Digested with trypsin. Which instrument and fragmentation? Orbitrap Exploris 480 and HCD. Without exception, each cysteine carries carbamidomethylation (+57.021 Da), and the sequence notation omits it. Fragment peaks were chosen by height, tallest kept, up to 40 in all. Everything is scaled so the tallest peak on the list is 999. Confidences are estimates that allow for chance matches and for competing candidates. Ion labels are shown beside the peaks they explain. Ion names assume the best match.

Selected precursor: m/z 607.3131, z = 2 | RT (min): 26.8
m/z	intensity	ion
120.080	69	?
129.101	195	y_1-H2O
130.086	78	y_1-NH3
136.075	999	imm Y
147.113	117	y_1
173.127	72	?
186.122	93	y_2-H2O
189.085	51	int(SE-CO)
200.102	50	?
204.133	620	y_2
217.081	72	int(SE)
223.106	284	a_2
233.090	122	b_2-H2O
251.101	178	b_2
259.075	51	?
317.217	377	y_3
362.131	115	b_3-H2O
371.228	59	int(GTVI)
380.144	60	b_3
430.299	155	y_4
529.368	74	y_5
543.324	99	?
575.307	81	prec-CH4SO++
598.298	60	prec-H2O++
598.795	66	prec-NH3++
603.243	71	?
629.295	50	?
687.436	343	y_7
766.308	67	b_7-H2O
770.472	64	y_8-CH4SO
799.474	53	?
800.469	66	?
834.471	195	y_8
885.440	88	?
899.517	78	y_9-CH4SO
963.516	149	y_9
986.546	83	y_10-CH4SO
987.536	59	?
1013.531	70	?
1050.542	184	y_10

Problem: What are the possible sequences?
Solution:
1) YSEM(ox)GTVIIGK | 0.99